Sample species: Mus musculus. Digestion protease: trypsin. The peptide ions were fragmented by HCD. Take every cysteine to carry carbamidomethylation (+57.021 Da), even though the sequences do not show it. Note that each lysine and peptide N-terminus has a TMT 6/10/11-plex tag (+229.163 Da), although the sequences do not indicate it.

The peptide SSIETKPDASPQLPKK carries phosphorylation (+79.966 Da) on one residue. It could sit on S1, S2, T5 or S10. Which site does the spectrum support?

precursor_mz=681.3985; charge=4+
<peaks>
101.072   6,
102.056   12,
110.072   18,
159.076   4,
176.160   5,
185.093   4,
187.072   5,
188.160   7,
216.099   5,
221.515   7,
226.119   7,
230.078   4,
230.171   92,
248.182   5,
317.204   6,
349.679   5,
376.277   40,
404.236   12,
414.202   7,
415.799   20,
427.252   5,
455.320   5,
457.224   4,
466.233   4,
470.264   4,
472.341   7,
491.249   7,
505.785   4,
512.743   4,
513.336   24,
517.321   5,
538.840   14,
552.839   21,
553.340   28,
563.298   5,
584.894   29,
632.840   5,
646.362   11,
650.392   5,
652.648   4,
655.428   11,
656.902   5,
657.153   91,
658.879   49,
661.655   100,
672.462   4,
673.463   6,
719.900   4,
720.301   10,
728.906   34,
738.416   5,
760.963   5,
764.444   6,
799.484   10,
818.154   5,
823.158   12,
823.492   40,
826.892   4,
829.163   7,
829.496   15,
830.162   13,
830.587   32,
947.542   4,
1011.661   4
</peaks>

The modification is on S10: SSIETKPDAS[Phospho]PQLPKK. A modification at S10 accounts for b6++ at 552.839 and b8++ at 658.879, whereas one at T5 does not. The fragment evidence, b2 at 404.236, b6++ at 552.839 and b8++ at 658.879, agrees with S10 but not with S2. Ion(s) b2 at 404.236, b6++ at 552.839 and b8++ at 658.879: match for S10, no match for S1.

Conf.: near certain, 99%
Identified fragments: 376.277: y1, 830.587: y3, 415.799: y3++, 472.341: y4++, 584.894: y6++, 317.204: b1, 404.236: b2, 517.321: b3, 646.362: b4, 552.839: b6++, 658.879: b8++, 760.963: y10-H3PO4++, 728.906: b10-H3PO4++, 656.902: precursor-H3PO4++++, 101.072: imm. Q, 102.056: imm. E, 230.171: whole tag, 553.340: b6++ M+1